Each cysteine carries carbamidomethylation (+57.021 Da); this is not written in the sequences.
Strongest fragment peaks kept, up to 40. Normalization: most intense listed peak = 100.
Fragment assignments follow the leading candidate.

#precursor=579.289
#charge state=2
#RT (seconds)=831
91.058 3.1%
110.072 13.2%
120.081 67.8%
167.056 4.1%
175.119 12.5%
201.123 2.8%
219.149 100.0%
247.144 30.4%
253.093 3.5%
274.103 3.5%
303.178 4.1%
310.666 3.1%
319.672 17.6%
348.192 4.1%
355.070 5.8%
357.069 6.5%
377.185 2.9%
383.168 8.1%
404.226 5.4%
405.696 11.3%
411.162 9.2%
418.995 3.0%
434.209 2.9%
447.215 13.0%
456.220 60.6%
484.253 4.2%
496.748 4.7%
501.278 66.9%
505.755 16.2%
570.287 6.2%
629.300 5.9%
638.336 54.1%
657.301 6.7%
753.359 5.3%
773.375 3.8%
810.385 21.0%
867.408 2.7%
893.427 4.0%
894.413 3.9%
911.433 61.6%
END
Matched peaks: {"y_1": 175.119, "y_3": 303.178, "y_4": 404.226, "y_5": 501.278, "y_6": 638.336, "y_6^2": 319.672, "y_7": 753.359, "y_7^2": 377.185, "y_8": 810.385, "y_8^2": 405.696, "y_9": 911.433, "y_9^2": 456.220, "y_10^2": 505.755, "b_2": 247.144, "b_3": 348.192, "b_6": 657.301, "y_5-NH3": 484.253, "y_6-H2O^2": 310.666, "y_9-H2O": 893.427, "y_9-H2O^2": 447.215, "y_10-H2O^2": 496.748, "b_9-H2O": 894.413, "a_2": 219.149, "a_6": 629.300, "precursor-H2O^2": 570.287, "VT internal": 201.123, "DH internal": 253.093, "TGD internal": 274.103, "TGDH internal": 411.162, "imm H": 110.072, "imm F": 120.081}
First choice: FVTGDHPTGAR [confident, 99%]
Formula: C50H76N16O16
Calculated mass: 1156.5625 Da
Share of listed intensity explained: 94%
Backbone bonds with an ion: 9 of 10
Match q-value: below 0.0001
Taxon: Frankia alni

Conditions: This one is from Frankia alni ACN14a. Experimental condition: strain: ACN14a. Proteolytic enzyme: trypsin. The instrument was Q Exactive.